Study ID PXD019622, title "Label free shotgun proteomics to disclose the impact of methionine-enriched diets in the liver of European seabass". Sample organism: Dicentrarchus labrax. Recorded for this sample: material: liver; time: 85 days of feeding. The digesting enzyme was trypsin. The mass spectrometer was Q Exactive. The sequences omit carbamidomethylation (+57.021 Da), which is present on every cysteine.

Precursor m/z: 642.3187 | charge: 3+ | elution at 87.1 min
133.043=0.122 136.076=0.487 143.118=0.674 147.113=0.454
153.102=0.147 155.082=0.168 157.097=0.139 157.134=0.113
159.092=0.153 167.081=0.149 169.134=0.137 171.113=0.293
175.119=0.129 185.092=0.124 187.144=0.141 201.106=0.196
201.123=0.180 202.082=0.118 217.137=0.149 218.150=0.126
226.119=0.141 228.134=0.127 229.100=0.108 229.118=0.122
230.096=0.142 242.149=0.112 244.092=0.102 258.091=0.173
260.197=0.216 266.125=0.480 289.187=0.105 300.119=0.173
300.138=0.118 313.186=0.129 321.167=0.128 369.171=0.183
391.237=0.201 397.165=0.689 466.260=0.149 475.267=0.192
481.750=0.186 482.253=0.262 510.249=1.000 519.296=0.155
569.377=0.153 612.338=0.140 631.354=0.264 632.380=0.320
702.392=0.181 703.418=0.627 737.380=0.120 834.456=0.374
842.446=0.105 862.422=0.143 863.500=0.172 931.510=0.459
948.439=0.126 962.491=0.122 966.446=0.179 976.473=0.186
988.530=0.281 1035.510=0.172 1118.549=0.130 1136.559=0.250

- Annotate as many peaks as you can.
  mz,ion
147.113,y(1)
260.197,y(2)
266.125,b(3)
300.119,PSD internal
300.138,PMA internal
313.186,ALQ internal
369.171,a(4)
391.237,y(3)
397.165,b(4)
466.260,y(8)^2
482.253,a(5)
510.249,b(5)
519.296,y(4)
632.380,y(5)
703.418,y(6)
834.456,y(7)
931.510,y(8)
988.530,y(9)

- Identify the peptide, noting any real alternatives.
  1. AGHMIPSDQGPMALQMLK - 99%

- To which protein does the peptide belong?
  Carboxypeptidase (scpep1, A0A8C4IPL0), residues 417 to 434.